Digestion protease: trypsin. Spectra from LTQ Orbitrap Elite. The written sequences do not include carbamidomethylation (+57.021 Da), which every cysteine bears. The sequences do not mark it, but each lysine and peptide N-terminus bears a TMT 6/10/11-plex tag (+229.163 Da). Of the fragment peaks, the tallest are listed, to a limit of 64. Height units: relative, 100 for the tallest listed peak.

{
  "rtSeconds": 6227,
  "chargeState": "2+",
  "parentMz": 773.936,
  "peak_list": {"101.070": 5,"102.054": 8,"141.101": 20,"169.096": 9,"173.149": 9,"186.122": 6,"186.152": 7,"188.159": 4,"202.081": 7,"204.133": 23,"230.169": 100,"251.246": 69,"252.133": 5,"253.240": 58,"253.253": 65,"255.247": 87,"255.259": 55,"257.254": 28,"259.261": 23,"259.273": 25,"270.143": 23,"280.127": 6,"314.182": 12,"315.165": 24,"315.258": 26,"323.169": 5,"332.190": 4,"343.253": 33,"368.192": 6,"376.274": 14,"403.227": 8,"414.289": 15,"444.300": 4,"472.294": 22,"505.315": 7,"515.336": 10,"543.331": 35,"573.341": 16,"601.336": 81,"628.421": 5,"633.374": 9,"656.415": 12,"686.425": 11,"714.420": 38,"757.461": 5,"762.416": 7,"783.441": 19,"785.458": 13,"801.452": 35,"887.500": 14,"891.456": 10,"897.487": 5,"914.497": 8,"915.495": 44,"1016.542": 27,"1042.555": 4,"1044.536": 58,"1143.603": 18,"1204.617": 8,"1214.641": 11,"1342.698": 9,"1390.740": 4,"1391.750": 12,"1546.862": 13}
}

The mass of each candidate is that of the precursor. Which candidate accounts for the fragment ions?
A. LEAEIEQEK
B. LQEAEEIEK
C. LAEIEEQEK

C (LAEIEEQEK). The matched b and y ions number 11 for A, 5 for B and 13 for C.

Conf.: almost certain
Assignments:
ion	m/z
imm(Q)	101.07
imm(E)	102.05
intact tag	230.17
a1	315.26
b1	343.25
y1	376.27
b2	414.29
y2	505.32
a3	515.34
b3	543.33
a4	628.42
y3	633.37
b4	656.42
a5	757.46
y4	762.42
b5	785.46
y5	891.46
b6	914.50
b7	1042.56
y8	1204.62
precursor	1546.86